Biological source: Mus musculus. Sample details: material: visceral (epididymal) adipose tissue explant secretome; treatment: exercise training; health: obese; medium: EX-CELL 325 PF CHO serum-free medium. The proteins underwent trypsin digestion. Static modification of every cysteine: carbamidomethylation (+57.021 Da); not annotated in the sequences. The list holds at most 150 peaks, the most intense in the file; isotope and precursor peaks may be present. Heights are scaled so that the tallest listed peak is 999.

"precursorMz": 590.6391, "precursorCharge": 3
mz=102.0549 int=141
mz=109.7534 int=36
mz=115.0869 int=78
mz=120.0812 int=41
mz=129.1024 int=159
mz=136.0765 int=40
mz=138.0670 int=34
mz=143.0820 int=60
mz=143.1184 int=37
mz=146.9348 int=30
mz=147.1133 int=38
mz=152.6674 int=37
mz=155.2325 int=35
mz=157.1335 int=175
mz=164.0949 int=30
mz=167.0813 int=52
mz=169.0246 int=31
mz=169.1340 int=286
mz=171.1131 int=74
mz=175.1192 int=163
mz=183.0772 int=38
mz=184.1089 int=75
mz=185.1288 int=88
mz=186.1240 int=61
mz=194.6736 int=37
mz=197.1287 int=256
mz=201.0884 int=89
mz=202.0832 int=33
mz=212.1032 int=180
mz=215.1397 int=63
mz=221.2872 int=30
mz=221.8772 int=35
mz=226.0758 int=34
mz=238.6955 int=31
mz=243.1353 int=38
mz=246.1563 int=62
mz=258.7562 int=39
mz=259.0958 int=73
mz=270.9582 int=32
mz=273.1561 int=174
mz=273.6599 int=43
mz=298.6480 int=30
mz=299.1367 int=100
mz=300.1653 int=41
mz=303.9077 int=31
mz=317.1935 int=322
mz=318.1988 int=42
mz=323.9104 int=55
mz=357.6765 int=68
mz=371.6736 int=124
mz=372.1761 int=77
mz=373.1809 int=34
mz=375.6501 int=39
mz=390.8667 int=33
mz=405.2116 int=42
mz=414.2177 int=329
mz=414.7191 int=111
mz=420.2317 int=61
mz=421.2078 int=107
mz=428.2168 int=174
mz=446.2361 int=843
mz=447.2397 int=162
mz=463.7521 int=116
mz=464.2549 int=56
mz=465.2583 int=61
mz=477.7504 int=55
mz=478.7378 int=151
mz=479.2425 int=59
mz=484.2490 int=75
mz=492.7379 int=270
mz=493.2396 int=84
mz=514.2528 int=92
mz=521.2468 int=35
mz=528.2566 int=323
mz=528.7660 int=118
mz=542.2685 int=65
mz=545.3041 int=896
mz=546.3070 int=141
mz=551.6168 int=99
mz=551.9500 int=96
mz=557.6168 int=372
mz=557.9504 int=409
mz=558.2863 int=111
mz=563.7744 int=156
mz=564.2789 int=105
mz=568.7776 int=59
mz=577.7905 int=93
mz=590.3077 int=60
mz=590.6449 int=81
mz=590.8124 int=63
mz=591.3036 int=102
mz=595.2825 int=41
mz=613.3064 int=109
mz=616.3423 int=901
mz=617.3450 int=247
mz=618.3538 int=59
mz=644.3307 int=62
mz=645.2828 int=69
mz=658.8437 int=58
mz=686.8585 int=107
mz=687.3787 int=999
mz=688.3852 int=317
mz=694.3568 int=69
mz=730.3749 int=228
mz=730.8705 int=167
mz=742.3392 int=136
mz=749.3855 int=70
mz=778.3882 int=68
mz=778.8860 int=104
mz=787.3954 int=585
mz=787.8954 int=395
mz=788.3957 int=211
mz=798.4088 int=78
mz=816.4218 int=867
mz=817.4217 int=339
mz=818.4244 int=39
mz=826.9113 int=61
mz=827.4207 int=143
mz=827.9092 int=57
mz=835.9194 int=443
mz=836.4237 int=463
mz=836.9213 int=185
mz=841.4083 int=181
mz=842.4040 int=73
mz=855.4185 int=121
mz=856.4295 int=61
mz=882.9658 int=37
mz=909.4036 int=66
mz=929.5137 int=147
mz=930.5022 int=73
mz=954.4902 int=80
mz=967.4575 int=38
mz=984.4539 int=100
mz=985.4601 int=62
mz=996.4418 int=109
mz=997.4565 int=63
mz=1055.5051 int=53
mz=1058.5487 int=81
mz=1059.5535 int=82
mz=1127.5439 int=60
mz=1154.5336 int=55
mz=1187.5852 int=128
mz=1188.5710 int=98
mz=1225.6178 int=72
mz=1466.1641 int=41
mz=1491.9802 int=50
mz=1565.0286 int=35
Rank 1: VPNSGKEEIEAAVEAAR
Probability: 0.99
Mods: none
Molecular formula: C74H124N22O28
Calculated monoisotopic mass: 1768.8955 Da
Intensity explained: 69%
Backbone bonds with an ion: 15 of 16
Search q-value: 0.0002
Measured neutral mass: 1768.895 Da
Marked peaks: 102.0549 is imm E | 115.0869 is internal AA-CO | 143.0820 is internal AA | 143.1184 is internal AV-CO | 169.1340 is a2 | 171.1131 is internal AV | 175.1192 is y1 | 183.0772 is internal EA-H2O | 184.1089 is internal PN-CO | 186.1240 is internal GK | 197.1287 is b2 | 201.0884 is internal EA | 202.0832 is internal NS | 212.1032 is internal PN | 215.1397 is internal EI-CO | 243.1353 is internal EI | 246.1563 is y2 | 273.1561 is y5++ | 273.6599 is y5++ 13C | 299.1367 is internal PNS | 300.1653 is y3-NH3 | 317.1935 is y3 | 318.1988 is y3 13C | 372.1761 is internal EEI | 373.1809 is internal EEI 13C | 421.2078 is b8++ | 446.2361 is y4 | 447.2397 is y4 13C | 465.2583 is y9++ | 477.7504 is b9++ | 484.2490 is internal PNSGK | 542.2685 is b10++ | 545.3041 is y5 | 546.3070 is y5 13C | 557.6168 is y16+++ | 557.9504 is y16+++ 13C | 558.2863 is y16+++ 13C2 | 568.7776 is b11-H2O++ | 577.7905 is b11++ | 613.3064 is b12++ | 616.3423 is y6 | 617.3450 is y6 13C | 618.3538 is y6 13C2 | 686.8585 is y13++ | 687.3787 is y7 | 688.3852 is y7 13C | 694.3568 is b7-H2O | 730.3749 is y14++ | 730.8705 is y14++ 13C | 778.3882 is y15-H2O++ | 778.8860 is y15-NH3++ | 787.3954 is y15++ | 787.8954 is y15++ 13C | 788.3957 is y15++ 13C2 | 816.4218 is y8 | 817.4217 is y8 13C | 818.4244 is y8 13C2 | 826.9113 is y16-H2O++ | 835.9194 is y16++ | 836.4237 is y16++ 13C | 836.9213 is y16++ 13C2 | 841.4083 is b8 | 842.4040 is b8 13C | 929.5137 is y9 | 954.4902 is b9 | 1058.5487 is y10 | 1059.5535 is y10 13C | 1187.5852 is y11 | 1225.6178 is b12